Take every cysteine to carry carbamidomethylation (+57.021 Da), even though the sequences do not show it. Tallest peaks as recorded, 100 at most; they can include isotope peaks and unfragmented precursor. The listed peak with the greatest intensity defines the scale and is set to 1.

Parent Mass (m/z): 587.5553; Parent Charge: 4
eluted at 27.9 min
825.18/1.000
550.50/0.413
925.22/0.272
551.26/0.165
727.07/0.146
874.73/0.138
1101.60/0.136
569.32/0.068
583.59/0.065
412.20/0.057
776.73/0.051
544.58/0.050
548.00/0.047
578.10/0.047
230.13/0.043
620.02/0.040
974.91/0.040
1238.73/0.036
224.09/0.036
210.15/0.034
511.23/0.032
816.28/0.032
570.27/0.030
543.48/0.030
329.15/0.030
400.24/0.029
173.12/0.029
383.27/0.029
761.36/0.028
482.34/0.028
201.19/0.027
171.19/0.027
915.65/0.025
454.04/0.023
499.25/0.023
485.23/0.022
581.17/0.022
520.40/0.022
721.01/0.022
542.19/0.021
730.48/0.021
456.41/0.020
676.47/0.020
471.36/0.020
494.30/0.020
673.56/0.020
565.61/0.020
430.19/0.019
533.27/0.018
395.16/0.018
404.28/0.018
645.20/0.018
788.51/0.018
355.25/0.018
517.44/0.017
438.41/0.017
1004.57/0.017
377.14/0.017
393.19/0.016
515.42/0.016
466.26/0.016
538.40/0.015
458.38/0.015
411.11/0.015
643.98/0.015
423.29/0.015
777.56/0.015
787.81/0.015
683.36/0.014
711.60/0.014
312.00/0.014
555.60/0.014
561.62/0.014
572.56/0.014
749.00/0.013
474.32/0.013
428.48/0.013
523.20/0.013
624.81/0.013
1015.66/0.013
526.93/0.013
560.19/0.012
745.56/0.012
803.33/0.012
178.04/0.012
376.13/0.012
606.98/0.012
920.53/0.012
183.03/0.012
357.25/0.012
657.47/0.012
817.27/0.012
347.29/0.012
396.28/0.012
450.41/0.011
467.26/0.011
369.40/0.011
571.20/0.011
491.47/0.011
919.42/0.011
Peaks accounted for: 761.36 y7 | 1101.60 y10 +PKD | 1238.73 y11 +H | 620.02 y11++ | 676.47 y12++ +L | 727.07 y13++ +T | 776.73 y14++ +V | 825.18 y15++ +P | 550.50 y15+++ | 874.73 y16++ +V | 925.22 y17++ +T | 171.19 b2 +AV | 400.24 b4 +DN | 499.25 b5 +V
Plausible peptides:
#1 AVDNVTVPVTLHPKDGNADQTR (confident)
Modified residues: none | Chemical formula: C99H163N31O35 | Monoisotopic mass: 2346.1928 Da | Precursor mass error: -0.3 ppm | Share of listed intensity explained: 55% | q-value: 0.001 | Measured neutral mass: 2346.192 Da | Order not shown by the fragments: A1-V2, D3-N4, P13-D15, G16-R22

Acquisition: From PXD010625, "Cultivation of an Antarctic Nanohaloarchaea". The sample: run type: fraction series; organism: Candidatus Nanohaloarchaeum antarcticus with Halorubrum lacusprofundi (enrichment co-culture); material: cells (whole cell protein extract); extract: SDS-PAGE gel slice, in-gel trypsin digest; fraction: gel slice above 315 kDa. The digesting enzyme was trypsin. Measurements were performed with Orbitrap Fusion Lumos as the instrument. Fragment m/z values are accurate only to about 0.5.